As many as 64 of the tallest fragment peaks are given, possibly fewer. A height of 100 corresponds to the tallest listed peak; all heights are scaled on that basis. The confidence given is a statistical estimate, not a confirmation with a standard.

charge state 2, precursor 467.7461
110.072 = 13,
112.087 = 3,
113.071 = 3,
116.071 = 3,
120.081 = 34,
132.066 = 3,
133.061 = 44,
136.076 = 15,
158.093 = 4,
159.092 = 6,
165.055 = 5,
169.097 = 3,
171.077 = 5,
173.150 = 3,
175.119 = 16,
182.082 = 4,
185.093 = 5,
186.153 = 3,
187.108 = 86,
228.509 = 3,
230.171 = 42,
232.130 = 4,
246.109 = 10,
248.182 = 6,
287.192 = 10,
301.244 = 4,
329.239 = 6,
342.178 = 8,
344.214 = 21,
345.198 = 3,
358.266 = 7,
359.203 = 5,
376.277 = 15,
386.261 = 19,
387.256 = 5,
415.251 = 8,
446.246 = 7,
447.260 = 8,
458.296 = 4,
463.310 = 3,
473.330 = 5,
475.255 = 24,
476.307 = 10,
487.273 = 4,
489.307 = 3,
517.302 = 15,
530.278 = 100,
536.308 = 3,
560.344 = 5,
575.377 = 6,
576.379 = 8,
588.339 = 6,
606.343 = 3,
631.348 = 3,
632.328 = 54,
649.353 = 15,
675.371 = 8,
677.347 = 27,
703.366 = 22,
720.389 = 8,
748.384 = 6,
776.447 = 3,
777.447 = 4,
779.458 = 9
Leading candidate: [TMT6plex]-GQDFAPA
Match probability: 90%
Modifications: a TMT 6/10/11-plex tag on the N-terminus; Chemical formula: C39[13C]4H64N9[15N]O13; Calculated mass: 933.4759 Da; From protein: Elongation factor 1-gamma 2 (TEF4, P36008); Organism: Saccharomyces cerevisiae; Order not fixed by the main ion series: P6-A7
Assigned peaks:
immonium F	120.081
y(2)-H2O	169.097
y(2)	187.108
whole tag	230.171
b(1)	287.192
a(2)	387.256
b(2)	415.251
b(3)	530.278
a(4)	649.353
b(4)	677.347
a(5)	720.389
b(5)	748.384

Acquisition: This one is from Saccharomyces cerevisiae. The study asks which nuclear proteins change in abundance in the earliest stages of replicative aging in budding yeast. Nuclei from young daughter cells (about 0-2 generations) and moderately aged mother cells (about 6-7 generations) from mini-chemostat aging devices were compared by TMT proteomics, with 5 biological replicates per group multiplexed together. Nuclei isolated with a kit, bead-beaten in urea buffer, reduced, alkylated, methanol/chloroform precipitated, trypsin digested, C18 desalted, TMT labelled and pooled; nano C18 LC, 2 h gradient, Q Exactive HF-X, HCD MS2. Sample conditions: strain: BY4743 (diploid); material: isolated nuclei. The proteins were cleaved with trypsin.